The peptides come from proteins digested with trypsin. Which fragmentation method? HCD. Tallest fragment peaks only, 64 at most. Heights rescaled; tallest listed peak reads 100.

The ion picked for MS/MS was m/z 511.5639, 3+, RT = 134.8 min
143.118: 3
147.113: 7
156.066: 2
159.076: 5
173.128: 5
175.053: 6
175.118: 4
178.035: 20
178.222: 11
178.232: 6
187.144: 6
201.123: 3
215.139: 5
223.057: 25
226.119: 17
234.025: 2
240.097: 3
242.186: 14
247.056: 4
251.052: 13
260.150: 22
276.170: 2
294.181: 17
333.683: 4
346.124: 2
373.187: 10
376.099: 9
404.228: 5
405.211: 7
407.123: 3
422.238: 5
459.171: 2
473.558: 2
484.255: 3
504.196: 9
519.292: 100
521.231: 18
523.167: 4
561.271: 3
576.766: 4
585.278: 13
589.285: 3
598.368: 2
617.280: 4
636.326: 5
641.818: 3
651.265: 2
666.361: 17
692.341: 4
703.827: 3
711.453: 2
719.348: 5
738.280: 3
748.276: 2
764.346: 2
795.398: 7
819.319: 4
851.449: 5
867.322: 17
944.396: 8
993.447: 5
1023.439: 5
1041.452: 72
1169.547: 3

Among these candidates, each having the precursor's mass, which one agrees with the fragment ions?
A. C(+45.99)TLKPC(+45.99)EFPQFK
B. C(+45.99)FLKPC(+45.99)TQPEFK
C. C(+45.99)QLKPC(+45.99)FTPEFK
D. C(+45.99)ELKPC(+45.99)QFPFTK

A (C(+45.99)TLKPC(+45.99)EFPQFK).

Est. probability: 0.99
Peaks accounted for: y1 = 147.113, int(TL-CO) = 187.144, int(TL) = 215.139, a2 = 223.057, int(PQ) = 226.119, int(LK) = 242.186, int(PC(+45.99)) = 247.056, b2 = 251.052, y4++ = 260.150, y2-H2O = 276.170, y2 = 294.181, y5++ = 333.683, b3-H2O = 346.124, int(FPQ) = 373.187, int(PC(+45.99)E) = 376.099, y3-H2O = 404.228, y3-NH3 = 405.211, y3 = 422.238, int(KPC(+45.99)E) = 504.196, y4 = 519.292, y8++ = 521.231, int(PC(+45.99)EF) = 523.167, y9-NH3++ = 576.766, y9++ = 585.278, b5 = 589.285, y10++ = 641.818, y5 = 666.361, y11++ = 692.341, b6 = 738.280, int(PC(+45.99)EFPQ) = 748.276, y6 = 795.398, b7 = 867.322, y7 = 944.396, y8-H2O = 1023.439, y8 = 1041.452, y9 = 1169.547